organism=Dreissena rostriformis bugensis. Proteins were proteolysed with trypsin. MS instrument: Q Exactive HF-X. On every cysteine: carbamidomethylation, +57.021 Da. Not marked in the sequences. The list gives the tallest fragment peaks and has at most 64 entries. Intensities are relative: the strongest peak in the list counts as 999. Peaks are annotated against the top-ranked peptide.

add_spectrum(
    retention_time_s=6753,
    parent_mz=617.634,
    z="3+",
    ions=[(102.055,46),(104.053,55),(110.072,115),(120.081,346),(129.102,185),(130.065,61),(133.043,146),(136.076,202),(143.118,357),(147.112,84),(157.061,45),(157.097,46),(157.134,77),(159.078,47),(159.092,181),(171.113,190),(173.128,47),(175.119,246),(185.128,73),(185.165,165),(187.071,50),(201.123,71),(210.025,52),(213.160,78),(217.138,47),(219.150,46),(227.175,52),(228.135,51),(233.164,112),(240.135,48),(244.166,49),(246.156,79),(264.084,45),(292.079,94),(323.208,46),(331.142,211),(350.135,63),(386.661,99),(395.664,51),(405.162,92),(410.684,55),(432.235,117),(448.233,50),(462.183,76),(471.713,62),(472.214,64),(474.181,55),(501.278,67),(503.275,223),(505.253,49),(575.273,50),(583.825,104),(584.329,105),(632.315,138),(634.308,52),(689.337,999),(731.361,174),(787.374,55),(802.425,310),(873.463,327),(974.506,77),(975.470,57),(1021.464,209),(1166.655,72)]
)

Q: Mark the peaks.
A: 102.055 is imm(E), 104.053 is imm(M), 133.043 is imm(C(cam)), 143.118 is a2, 157.134 is int(AI-CO), 159.078 is int(GE-CO), 159.092 is imm(W), 171.113 is b2, 173.128 is int(LS-CO), 175.119 is y1, 185.128 is int(AI), 187.071 is int(GE), 201.123 is int(LS), 246.156 is y2, 264.084 is int(CM-CO), 292.079 is int(CM), 331.142 is b3, 405.162 is int(CML), 432.235 is y3, 462.183 is b4, 503.275 is y4, 575.273 is b5, 632.315 is y5, 689.337 is y6, 802.425 is y7, 873.463 is y8, 974.506 is y9

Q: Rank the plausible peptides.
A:
  AVCMLSNTTAIGEAWAR (99%)

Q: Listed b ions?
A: b2, b3, b4 and b5.